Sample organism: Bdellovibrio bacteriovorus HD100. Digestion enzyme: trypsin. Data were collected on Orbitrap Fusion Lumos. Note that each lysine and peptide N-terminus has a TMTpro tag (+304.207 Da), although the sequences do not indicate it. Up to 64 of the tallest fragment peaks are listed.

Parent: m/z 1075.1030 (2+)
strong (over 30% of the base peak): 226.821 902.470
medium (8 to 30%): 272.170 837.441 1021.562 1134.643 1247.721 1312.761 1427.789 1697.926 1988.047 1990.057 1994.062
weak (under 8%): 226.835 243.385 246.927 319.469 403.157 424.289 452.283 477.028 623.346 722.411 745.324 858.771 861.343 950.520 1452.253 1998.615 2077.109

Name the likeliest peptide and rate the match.
FGNVDLALIPIGAYEPR
Assignment confidence: 0.99

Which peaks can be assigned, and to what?
y(2) at 272.170, a(1) at 424.289, b(1) at 452.283, b(3) at 623.346, b(4) at 722.411, b(5) at 837.441, y(8) at 902.470, b(6) at 950.520, b(7) at 1021.562, b(8) at 1134.643, b(9) at 1247.721, y(12) at 1312.761, y(13) at 1427.789, y(16) at 1697.926